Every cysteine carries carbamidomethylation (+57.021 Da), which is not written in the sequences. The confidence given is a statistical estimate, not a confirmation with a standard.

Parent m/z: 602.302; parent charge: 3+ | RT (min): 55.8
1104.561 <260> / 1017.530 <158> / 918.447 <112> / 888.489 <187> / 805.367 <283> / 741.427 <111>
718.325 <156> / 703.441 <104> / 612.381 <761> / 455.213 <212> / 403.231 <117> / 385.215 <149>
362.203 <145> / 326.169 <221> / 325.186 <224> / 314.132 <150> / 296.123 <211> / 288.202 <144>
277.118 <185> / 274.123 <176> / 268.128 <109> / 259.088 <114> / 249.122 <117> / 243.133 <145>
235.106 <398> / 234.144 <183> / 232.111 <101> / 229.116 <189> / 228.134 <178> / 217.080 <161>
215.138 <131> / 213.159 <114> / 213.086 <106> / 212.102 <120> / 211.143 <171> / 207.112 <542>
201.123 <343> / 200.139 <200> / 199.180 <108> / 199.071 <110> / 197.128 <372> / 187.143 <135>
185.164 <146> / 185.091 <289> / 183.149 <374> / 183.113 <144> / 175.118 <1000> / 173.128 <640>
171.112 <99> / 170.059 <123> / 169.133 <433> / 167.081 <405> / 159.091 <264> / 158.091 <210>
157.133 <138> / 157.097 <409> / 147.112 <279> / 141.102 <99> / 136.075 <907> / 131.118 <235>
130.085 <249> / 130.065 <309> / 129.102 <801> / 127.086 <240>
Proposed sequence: AYVPVEEVLSGEEIDR
Assignment confidence: 90%
Modifications: none; Cleavages seen: 7 of 15; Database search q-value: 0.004; Neutral mass: 1803.884 Da
Fragment matches:
m/z 136.075: Imm-Y
m/z 158.091: y1-NH3
m/z 175.118: y1
m/z 207.112: a2
m/z 235.106: b2
m/z 326.169: internal PVE
m/z 385.215: y3-H2O
m/z 403.231: y3
m/z 455.213: internal PVEE
m/z 718.325: y6
m/z 805.367: y7
m/z 918.447: y8
m/z 1017.530: y9

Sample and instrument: enzyme=trypsin. Fragmentation type: HCD.